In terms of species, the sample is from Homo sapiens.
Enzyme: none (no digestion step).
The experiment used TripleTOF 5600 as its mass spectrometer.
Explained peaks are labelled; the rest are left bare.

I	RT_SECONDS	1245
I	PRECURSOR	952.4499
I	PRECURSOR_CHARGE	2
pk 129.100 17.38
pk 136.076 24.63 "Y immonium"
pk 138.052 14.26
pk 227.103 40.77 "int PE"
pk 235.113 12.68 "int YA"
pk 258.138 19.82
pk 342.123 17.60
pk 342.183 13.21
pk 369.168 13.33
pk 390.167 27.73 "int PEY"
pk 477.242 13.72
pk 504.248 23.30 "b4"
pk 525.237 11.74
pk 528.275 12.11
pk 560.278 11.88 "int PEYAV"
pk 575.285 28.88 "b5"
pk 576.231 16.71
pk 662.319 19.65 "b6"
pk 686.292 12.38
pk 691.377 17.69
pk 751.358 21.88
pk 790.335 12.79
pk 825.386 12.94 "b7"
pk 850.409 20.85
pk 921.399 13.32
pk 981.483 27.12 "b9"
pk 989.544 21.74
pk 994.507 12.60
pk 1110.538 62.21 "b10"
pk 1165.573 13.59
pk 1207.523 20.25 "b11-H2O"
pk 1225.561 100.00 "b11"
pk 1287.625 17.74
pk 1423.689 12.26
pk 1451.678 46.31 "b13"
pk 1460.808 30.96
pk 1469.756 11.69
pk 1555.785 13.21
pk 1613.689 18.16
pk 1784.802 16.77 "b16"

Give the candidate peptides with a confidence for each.
DPYKASYGVEDPEYAVT
Confidence: very high

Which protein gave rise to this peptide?
Stomatin-like protein 2, mitochondrial (STOML2, Q9UJZ1), residues 111 to 127.

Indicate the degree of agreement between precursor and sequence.
Calculated m/z 952.4334 implies an error of +17.3 ppm.